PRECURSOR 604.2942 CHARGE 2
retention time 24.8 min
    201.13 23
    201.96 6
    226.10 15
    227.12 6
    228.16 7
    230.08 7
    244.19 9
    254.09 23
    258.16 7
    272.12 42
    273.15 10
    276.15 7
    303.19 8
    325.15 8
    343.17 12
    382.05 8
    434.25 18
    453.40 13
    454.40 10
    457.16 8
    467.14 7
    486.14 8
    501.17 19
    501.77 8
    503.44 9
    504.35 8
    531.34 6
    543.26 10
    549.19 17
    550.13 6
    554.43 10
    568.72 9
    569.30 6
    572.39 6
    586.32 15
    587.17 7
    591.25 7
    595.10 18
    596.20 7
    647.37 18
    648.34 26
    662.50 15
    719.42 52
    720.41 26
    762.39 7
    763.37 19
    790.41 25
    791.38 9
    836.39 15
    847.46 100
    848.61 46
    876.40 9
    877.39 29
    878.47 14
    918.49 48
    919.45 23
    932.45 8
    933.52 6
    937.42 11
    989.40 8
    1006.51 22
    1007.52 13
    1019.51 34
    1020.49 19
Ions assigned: 258.16 (y2-H2O+) | 272.12 (b3-H2O+) | 276.15 (y2+) | 343.17 (b4-H2O+) | 434.25 (y4+) | 531.34 (y5-H2O+) | 549.19 (y5+) | 550.13 (y5+ isotope) | 662.50 (y6+) | 719.42 (y7+) | 720.41 (y7+ isotope) | 790.41 (y8+) | 791.38 (y8+ isotope) | 847.46 (y9+) | 848.61 (y9+ isotope) | 918.49 (y10+) | 919.45 (y10+ isotope) | 932.45 (b11+) | 933.52 (b11+ isotope) | 1019.51 (y11+) | 1020.49 (y11+ isotope)
Interpretation: STTAGAGIDSAEK
Reliability: near certain
Other candidates: n/a
Formula: C48H82N14O22
Monoisotopic mass: 1206.5728 Da
Matched intensity: 51%
Bonds covered: 9 of 12
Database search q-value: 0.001
Precursor neutral mass: 1206.574 Da
Cleavage: one end was not made by the enzyme

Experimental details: Sample from Arabidopsis thaliana. Proteolytic enzyme: trypsin. Spectra were recorded on Orbitrap Fusion using HCD fragmentation. Fragments were measured at unit resolution, so match them within 0.5 m/z.